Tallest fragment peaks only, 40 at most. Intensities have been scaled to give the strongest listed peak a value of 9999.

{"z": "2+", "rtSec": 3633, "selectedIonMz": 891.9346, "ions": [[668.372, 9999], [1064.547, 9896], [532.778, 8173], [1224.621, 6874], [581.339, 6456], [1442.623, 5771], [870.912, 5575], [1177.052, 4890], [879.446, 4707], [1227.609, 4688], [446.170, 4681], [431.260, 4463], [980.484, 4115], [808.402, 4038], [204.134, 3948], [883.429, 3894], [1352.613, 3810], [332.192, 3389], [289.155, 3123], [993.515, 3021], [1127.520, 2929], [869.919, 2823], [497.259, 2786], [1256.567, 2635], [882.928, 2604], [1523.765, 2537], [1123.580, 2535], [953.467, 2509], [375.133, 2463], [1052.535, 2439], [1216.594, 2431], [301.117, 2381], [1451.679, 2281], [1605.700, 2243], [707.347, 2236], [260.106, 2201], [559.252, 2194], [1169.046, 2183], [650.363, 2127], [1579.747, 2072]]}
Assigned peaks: 204.13 (y2 +GK), 332.19 (y3 +Q), 431.26 (y4 +V), 953.47 (y9), 1052.54 (y10 +V), 1123.58 (y11 +A), 1224.62 (y12 +T), 1523.77 (y15 +DAI), 260.11 (b2 +MQ), 375.13 (b3 +D), 446.17 (b4 +A), 559.25 (b5 +I), 1352.61 (b13), 1451.68 (b14 +V), 1579.75 (b15 +Q), 882.93 (prec-H2O++), 883.43 (prec-NH3++)
Best candidate: MQDAITAVINSADVQGK with a sodium ion in place of a proton (+21.982 Da); the site is not settled (90%)
Precursor neutral mass: 1781.855 Da

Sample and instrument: Sample species: Synechocystis sp. PCC 6803 substr. GT-S. Conditions of this sample: treatment: BS3 chemical cross-linking. For digestion, trypsin was used. Spectra were acquired on Q Exactive HF.